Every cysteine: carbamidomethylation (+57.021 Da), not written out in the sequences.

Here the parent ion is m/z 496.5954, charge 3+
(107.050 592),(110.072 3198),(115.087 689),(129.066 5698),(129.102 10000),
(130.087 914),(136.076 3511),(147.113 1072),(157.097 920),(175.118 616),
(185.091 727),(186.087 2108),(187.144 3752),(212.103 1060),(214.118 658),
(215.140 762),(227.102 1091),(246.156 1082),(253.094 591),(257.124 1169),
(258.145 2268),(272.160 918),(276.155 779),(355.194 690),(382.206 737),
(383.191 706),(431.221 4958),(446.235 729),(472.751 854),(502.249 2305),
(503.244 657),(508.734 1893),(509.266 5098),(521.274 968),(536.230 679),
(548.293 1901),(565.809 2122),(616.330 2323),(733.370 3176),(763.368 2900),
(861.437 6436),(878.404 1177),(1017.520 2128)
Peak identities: 147.113 (y1); 548.293 (y4); 733.370 (y6); 861.437 (y8); 431.221 (y8++); 1017.520 (y10); 509.266 (y10++); 565.809 (y11++); 616.330 (y12++); 129.066 (b2); 257.124 (b3); 129.102 (y1-H2O); 130.087 (y1-NH3); 157.097 (internal-GV); 186.087 (internal-GQ); 187.144 (internal-TL-CO); 214.118 (internal-GVG); 215.140 (internal-TL); 272.160 (internal-TLG)
Candidate: AGQTLGVGAGQMNRK
Probability correct: 0.99
Intensity explained: 65% | Protein's organism: Caulobacter vibrioides | Observed mass: 1486.764 Da

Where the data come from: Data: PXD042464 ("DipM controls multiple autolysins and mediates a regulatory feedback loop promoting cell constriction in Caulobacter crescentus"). This one is from Caulobacter vibrioides. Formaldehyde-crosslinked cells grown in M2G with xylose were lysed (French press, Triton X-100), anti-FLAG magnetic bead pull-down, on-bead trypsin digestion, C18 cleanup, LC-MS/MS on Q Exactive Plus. The sample: strain: NA1000 derivative; material: cells; extract: anti-FLAG co-immunoprecipitation after formaldehyde crosslinking. Proteins were subjected to digestion with trypsin. Instrument: Q Exactive Plus; fragmentation: HCD.